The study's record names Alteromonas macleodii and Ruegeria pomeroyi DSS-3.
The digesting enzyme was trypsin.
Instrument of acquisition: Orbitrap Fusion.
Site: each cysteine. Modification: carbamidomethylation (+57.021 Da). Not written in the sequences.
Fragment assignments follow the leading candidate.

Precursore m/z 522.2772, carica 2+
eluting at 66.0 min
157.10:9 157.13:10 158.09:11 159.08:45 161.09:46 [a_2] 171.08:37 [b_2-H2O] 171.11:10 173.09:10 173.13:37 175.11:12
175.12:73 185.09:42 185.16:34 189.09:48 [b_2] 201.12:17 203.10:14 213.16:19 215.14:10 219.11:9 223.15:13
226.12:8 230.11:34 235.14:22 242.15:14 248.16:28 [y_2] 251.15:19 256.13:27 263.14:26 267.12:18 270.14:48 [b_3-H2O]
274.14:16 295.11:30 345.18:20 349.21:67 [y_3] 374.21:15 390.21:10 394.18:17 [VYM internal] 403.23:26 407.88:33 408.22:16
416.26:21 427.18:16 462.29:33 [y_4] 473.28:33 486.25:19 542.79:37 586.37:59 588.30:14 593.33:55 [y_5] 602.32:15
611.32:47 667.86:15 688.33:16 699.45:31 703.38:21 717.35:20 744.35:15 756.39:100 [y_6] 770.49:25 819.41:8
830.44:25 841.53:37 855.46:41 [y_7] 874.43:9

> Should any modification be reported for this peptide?
None to report.

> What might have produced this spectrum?
STVYMITTK
Certainty: firm

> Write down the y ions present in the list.
y2, y3, y4, y5, y6 and y7.